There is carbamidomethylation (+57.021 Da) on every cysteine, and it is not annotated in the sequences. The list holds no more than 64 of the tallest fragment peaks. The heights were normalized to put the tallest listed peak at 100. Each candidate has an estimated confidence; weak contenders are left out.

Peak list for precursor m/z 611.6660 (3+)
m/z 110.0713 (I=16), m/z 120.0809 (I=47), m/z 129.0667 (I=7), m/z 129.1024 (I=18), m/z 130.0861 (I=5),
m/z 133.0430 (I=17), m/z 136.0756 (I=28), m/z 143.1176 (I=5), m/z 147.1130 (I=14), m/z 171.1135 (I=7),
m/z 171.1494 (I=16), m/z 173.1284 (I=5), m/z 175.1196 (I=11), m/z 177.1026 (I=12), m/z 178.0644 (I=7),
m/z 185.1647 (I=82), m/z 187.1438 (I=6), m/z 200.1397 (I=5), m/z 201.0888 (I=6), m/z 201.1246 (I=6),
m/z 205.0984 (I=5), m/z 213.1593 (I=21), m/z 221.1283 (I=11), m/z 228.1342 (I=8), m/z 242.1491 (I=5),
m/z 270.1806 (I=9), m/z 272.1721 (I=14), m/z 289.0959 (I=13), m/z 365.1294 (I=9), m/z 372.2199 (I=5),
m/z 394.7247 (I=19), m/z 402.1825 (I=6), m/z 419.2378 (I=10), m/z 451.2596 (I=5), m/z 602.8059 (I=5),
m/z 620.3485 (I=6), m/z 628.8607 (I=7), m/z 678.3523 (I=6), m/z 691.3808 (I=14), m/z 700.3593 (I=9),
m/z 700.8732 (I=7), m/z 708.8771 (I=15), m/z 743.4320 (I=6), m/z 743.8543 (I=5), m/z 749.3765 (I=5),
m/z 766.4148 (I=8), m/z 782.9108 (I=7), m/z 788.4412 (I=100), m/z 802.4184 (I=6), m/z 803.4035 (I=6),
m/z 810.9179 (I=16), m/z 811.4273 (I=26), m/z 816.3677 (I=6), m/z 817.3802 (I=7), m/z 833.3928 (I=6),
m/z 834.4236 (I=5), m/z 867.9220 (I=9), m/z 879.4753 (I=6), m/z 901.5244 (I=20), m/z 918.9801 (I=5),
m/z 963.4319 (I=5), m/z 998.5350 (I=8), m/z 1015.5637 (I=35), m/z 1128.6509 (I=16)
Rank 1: VLGFCQLNLPSGKFPR, 99%
Elemental formula: C84H133N23O21S; Precursor error: -0.3 ppm; Cleavages seen: 12 of 15; Measured neutral mass: 1831.976 Da
Peak labels: 120.0809 F immonium | 133.0430 C(cam) immonium | 143.1176 int LG-CO | 171.1135 int LG | 175.1196 y1 | 177.1026 int GF-CO | 185.1647 a2 | 200.1397 int LN-CO | 205.0984 int GF | 213.1593 b2 | 228.1342 int LN | 242.1491 int QL | 270.1806 b3 | 272.1721 y2 | 289.0959 int CQ | 365.1294 int GFC | 394.7247 y7^2+ | 402.1825 int CQL | 419.2378 y3 | 451.2596 y8^2+ | 620.3485 y11-NH3^2+ | 628.8607 y11^2+ | 691.3808 y6 | 700.3593 y12-NH3^2+ | 708.8771 y12^2+ | 788.4412 y7 | 802.4184 y14-NH3^2+ | 810.9179 y14^2+ | 901.5244 y8 | 998.5350 y9-NH3 | 1015.5637 y9 | 1128.6509 y10

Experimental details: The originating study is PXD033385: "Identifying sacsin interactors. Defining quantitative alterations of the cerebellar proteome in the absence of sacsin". The study's record names Homo sapiens and Mus musculus. The sample: strain: C57BL/6; material: cerebellum; genotype: Sacs knockout; extract: whole tissue lysate (8 M urea); method: Orbitrap Exploris 480. The protease here was trypsin. Dissociation method: HCD.